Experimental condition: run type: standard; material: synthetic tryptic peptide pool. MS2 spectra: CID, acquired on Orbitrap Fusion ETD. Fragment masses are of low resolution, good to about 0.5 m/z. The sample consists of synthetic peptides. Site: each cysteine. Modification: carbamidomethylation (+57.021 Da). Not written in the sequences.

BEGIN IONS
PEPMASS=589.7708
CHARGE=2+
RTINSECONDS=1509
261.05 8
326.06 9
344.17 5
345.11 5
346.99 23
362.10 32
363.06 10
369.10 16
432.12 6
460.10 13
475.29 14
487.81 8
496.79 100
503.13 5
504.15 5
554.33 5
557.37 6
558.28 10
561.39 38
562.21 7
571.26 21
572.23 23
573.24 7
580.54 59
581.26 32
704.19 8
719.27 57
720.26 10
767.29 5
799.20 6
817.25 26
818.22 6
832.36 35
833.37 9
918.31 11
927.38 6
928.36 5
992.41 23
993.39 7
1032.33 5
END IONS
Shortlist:
1. GECIEDITNK, 99%
Modified residues: only the fixed ones | Molecular formula: C47H79N13O20S | Bonds covered: 8 of 9 | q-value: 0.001 | Neutral mass: 1177.527 Da | Cleavage: one end was not made by the enzyme | Order not fixed by the main ion series: E5-D6
Fragment matches: 261.05 -> y(2); 344.17 -> y(3)-H2O; 346.99 -> b(3); 362.10 -> y(3); 363.06 -> y(3) isotope; 432.12 -> a(4); 460.10 -> b(4); 475.29 -> y(4); 487.81 -> y(8)-H2O^2; 496.79 -> y(8)^2; 561.39 -> y(9)^2; 571.26 -> b(5)-H2O; 572.23 -> y(5)-H2O; 580.54 -> prec-H2O^2; 704.19 -> b(6); 719.27 -> y(6); 720.26 -> y(6) isotope; 799.20 -> b(7)-H2O; 817.25 -> b(7); 818.22 -> b(7) isotope; 832.36 -> y(7); 833.37 -> y(7) isotope; 918.31 -> b(8); 992.41 -> y(8); 993.39 -> y(8) isotope; 1032.33 -> b(9)